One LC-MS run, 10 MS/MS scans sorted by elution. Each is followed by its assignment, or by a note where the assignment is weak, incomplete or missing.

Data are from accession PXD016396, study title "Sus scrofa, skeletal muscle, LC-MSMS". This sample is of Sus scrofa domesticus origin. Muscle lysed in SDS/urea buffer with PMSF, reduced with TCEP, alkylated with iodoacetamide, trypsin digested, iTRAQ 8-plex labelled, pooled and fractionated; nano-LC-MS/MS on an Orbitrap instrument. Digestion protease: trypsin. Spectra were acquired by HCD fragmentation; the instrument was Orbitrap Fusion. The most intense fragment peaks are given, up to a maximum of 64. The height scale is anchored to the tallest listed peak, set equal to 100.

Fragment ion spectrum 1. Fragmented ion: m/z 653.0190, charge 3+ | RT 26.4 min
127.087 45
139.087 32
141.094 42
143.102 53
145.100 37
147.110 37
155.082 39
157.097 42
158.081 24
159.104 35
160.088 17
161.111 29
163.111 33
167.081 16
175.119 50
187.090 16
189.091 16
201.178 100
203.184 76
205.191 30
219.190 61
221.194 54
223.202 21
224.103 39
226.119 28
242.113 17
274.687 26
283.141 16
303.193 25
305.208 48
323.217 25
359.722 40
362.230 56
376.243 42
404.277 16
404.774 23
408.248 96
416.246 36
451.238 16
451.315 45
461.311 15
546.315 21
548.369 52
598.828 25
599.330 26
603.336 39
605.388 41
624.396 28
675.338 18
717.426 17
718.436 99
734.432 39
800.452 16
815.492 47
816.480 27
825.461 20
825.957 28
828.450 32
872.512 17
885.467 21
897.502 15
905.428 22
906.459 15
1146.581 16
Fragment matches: y1+ +K(itraq8) = 451.315, y2+ +P = 548.369, y2++ = 274.687, y3+ +G = 605.388, y3++ = 303.193, y4+ +P(ox) = 718.436, y4++ = 359.722, y5+ +P = 815.492, y5++ = 408.248, y6+ +G = 872.512, b1+ +(itraq8)-G = 362.230, b3+ +PS = 546.315, b4+ +G = 603.336, b6+ +PQ = 828.450, b7+ +G = 885.467, a6+ = 800.452, int PSG-H2O = 224.103, int PSG = 242.113
Peptide matches:
* (itraq8)-GPSGPQGP(ox)SGPP(ox)GPK(itraq8)	0.70
* another sequence or form	0.30

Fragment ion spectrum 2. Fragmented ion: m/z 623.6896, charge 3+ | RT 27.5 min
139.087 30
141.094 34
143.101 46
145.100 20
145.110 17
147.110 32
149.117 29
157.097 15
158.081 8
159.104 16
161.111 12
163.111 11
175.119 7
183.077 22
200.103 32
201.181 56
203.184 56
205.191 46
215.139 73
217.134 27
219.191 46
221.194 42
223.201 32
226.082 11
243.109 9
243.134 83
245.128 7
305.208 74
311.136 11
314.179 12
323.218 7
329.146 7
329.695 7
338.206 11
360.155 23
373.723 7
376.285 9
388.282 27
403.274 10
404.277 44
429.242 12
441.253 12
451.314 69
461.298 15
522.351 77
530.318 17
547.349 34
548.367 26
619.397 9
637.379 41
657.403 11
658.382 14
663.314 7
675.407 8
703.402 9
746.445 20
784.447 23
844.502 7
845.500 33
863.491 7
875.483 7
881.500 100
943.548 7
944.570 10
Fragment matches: y1+ +K(itraq8) = 451.314, y2+ +A = 522.351, y3+ +D = 637.379, y4+ +F = 784.447, y5+ +P = 881.500, y5++ = 441.253, y6++ +K(itraq8) = 657.403, b2+ +IE = 243.134, y5-H2O+ = 863.491, a2+ = 215.139, int EAQ-H2O = 311.136, int EAQ = 329.146, int PFD = 360.155, int QNK(itraq8) = 675.407, int AQNK(itraq8) = 746.445
Peptide matches:
* IEAQNK(itraq8)PFDAK(itraq8)	0.99
Modifications: an iTRAQ 8-plex tag on K6 and an iTRAQ 8-plex tag on K11; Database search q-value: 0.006

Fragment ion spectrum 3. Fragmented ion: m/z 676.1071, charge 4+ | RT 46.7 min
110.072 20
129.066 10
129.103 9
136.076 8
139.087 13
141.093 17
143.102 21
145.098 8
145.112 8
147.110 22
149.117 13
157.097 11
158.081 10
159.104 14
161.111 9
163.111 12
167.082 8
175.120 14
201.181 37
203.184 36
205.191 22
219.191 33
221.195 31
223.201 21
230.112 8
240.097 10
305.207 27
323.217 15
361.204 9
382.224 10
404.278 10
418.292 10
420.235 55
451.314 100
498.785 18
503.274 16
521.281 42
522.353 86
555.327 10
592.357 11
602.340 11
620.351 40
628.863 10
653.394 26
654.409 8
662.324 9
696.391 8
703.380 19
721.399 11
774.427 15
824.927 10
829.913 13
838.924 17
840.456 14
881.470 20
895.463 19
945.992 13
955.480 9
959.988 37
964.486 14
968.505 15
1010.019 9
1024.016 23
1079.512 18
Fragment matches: y1+ +K(itraq8) = 451.314, y2+ +A = 522.353, y3+ +M = 653.394, b1+ +(itraq8)-D = 420.235, b2+ +T = 521.281, b3+ +V = 620.351, b4+ +T = 721.399, b6+ +QD = 964.486, b7+ +N(deam) = 1079.512, b13++ = 838.924, b14++ +L = 895.463, b15++ +E = 959.988, b16++ +Q = 1024.016, b2-H2O+ = 503.274, b3-H2O+ = 602.340, b4-H2O+ = 703.380, b13-H2O++ = 829.913, a3+ = 592.357, int TQ = 230.112
Peptide matches:
* (itraq8)-DTVTQDN(deam)GIRPSSLEQMAK(itraq8) at M+2	0.90
Modifications: an iTRAQ 8-plex tag on the N-terminus, deamidation on N7 and an iTRAQ 8-plex tag on K19; Protein: Trifunctional enzyme subunit beta, mitochondrial (HADHB, A0A8D1ME30); Species: Sus scrofa

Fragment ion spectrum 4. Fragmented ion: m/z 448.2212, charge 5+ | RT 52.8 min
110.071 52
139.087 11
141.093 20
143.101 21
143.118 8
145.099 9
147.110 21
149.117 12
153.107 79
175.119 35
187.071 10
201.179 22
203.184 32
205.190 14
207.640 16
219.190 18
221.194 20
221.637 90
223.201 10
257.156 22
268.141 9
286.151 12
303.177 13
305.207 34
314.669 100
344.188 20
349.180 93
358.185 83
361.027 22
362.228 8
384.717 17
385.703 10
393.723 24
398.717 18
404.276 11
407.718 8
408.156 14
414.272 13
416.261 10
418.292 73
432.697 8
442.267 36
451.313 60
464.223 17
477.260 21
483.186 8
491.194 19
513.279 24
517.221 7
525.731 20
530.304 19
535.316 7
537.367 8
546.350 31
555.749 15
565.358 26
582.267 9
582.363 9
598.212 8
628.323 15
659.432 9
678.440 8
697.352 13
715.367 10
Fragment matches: y1+ +R = 175.119, y2+ +Q = 303.177, y3+ +L = 416.261, y4+ +N = 530.304, y9++ = 555.749, b1+ +(itraq8)-H = 442.267, b1++ = 221.637, b2++ +A = 257.156, b3+ +D = 628.323, b3++ = 314.669, b4+ +S = 715.367, b4++ = 358.185, b5++ +V = 407.718, y2-NH3+ = 286.151, y4-NH3+ = 513.279, b4-H2O+ = 697.352, b4-H2O++ = 349.180, b5-H2O++ = 398.717, a1+ = 414.272, int AD = 187.071, imm. H = 110.071
Peptide matches:
* (itraq8)-HADSVAELGEQIDNLQR with a potassium ion in place of a proton (+37.956 Da) (unlocalised)	0.90

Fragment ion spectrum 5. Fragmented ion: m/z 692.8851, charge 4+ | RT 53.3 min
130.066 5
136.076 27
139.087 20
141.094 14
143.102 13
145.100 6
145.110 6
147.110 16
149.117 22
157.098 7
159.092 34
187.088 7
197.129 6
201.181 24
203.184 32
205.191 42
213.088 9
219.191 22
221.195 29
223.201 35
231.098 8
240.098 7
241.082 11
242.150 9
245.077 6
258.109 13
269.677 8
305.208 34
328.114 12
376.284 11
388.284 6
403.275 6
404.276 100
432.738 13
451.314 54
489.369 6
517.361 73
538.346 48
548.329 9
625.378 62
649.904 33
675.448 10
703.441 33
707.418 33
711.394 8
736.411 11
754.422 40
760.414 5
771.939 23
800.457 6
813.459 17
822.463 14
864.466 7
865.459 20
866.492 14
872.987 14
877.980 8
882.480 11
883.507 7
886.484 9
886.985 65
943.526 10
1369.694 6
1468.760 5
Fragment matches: y1+ +K(itraq8) = 451.314, y2+ +S = 538.346, y2++ = 269.677, y3+ +S = 625.378, y4+ +E = 754.422, y5+ +Q = 882.480, b1+ +(itraq8)-V = 404.276, b2+ +L = 517.361, b3+ +W = 703.441, b5++ +YK(itraq8) = 649.904, b6++ +D = 707.418, b7++ +E = 771.939, b8++ +T = 822.463, b9++ +E = 886.985, b10++ +I = 943.526, y4-H2O+ = 736.411, y5-H2O+ = 864.466, y5-NH3+ = 865.459, y5-H2O++ = 432.738, b8-H2O++ = 813.459, b9-H2O++ = 877.980, a1+ = 376.284, a2+ = 489.369, a3+ = 675.448, int ET-H2O = 213.088, int ET = 231.098, int QE-H2O = 240.098, int IQ = 242.150, int DE = 245.077, int QE = 258.109, int K(itraq8)D = 548.329, int YK(itraq8)D = 711.394, imm. Y = 136.076, imm. W = 159.092
Peptide matches:
* (itraq8)-VLWYK(itraq8)DETEIQESSK(itraq8) at M+1	0.99
Modifications: an iTRAQ 8-plex tag on the N-terminus, an iTRAQ 8-plex tag on K5 and an iTRAQ 8-plex tag on K15; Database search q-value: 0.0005

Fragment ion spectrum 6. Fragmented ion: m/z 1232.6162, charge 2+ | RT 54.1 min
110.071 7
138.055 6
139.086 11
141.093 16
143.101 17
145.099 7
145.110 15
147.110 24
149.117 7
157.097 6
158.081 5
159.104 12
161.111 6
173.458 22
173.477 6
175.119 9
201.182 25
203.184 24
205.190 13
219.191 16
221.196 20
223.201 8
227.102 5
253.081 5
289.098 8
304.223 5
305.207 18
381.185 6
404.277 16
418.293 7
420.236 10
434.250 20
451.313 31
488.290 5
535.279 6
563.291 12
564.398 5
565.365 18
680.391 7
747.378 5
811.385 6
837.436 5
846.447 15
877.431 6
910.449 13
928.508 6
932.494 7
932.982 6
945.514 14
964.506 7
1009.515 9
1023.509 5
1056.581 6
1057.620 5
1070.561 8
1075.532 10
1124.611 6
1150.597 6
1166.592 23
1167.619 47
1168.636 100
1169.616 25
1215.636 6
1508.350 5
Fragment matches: y1+ +K(itraq8) = 451.313, y3+ +GG = 565.365, y4+ +D = 680.391, y8+ = 1166.592, b1+ +(itraq8)-E = 434.250, b2+ +E = 563.291, b4+ +M(ox)T = 811.385, b5+ +V = 910.449, b6+ +V = 1009.515, b4-CH4SO+ = 747.378, b5-CH4SO+ = 846.447, b6-CH4SO+ = 945.514
Peptide matches:
* (itraq8)-EEM(ox)TVVWTPPEYDGGK(itraq8) at M+2	0.99
Modifications: an iTRAQ 8-plex tag on the N-terminus, oxidation on M3 and an iTRAQ 8-plex tag on K16; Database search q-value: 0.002

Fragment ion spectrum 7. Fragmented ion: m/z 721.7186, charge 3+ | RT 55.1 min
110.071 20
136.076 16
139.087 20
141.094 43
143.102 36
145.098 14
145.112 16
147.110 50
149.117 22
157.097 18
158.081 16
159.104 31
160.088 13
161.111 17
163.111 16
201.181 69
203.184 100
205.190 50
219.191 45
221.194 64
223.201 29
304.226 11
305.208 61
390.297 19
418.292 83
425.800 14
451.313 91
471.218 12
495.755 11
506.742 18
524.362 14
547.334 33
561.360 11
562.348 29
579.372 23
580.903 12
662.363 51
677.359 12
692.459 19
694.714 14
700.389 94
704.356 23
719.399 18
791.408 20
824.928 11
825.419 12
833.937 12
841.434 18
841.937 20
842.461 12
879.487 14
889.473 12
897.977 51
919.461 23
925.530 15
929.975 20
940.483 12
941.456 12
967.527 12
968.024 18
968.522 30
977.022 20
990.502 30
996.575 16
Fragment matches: -
Peptide matches: not identified

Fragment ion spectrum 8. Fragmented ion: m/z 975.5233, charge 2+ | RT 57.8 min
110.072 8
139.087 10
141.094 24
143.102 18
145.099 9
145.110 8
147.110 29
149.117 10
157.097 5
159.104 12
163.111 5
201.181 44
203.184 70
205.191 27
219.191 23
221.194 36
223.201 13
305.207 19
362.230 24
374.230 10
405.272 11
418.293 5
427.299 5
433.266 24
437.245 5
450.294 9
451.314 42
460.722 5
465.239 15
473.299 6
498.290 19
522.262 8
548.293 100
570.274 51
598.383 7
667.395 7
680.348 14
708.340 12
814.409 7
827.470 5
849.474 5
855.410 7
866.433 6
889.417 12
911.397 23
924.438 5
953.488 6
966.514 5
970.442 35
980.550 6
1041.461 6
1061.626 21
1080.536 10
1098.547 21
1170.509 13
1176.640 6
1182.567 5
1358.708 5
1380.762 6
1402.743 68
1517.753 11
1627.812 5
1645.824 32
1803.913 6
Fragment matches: -
Peptide matches: unknown

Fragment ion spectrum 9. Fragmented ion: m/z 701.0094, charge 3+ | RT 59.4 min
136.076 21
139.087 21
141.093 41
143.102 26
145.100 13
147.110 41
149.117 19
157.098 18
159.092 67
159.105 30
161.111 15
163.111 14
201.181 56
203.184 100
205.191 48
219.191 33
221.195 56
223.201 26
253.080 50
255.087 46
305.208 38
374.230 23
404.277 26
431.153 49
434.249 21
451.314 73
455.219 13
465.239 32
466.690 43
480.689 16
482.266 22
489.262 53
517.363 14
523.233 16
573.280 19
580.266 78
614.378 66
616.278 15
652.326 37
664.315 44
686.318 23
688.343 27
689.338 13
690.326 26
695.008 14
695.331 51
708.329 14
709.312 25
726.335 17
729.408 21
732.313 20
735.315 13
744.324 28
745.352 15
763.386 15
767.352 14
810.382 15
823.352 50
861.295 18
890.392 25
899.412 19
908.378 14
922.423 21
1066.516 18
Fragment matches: y1+ +K(itraq8) = 451.314, y2+ +Y = 614.378, y3+ +D(ca) = 767.352, y5+ +WL = 1066.516, b1+ +(itraq8)-C(cam) = 465.239, b2+ +D = 580.266, b3+ +E = 709.312, b4+ +N = 823.352, b5+ +V = 922.423, y8-NH3++ = 688.343, y10-NH3++ = 810.382, prec-H2O+++ = 695.008, prec-NH3+++ = 695.331, imm. Y = 136.076, imm. W = 159.092
Peptide matches:
* (itraq8)-C(cam)DENVLWLDYK(itraq8) + a calcium ion in place of two protons (+37.947 Da) (site open)	0.90
Protein: Pyruvate kinase (PKM, A0A0B8S031); Species: Sus scrofa

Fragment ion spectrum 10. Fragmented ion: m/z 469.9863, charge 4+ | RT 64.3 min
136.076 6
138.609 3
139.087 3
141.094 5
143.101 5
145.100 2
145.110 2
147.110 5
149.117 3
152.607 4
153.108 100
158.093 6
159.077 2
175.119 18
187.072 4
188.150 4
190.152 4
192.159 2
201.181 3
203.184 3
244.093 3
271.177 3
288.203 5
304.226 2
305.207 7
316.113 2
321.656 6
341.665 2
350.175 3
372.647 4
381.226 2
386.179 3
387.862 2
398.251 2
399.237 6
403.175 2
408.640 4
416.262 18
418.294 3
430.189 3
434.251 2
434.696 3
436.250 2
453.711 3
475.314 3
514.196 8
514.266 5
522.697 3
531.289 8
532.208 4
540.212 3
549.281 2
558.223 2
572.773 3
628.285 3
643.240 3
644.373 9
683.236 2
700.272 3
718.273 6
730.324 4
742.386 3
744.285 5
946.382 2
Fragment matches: y1+ +R = 175.119, y2+ +L = 288.203, y3+ +Q = 416.262, y4+ +D = 531.289, y5+ +L = 644.373, y7++ +AD(ca) = 434.696, y9++ +YI = 572.773, y12++ +GEE = 730.324, b1+ +(itraq8)-I = 418.294, b2+ +G = 475.314, y1-NH3+ = 158.093, y2-NH3+ = 271.177, y3-H2O+ = 398.251, y3-NH3+ = 399.237, y4-NH3+ = 514.266, y10-H2O++ = 628.285, int GEE = 316.113, imm. Y = 136.076
Peptide matches:
* (itraq8)-IGEEYIADLDQLR with a calcium ion in place of two protons (+37.947 Da); the site is not settled	0.90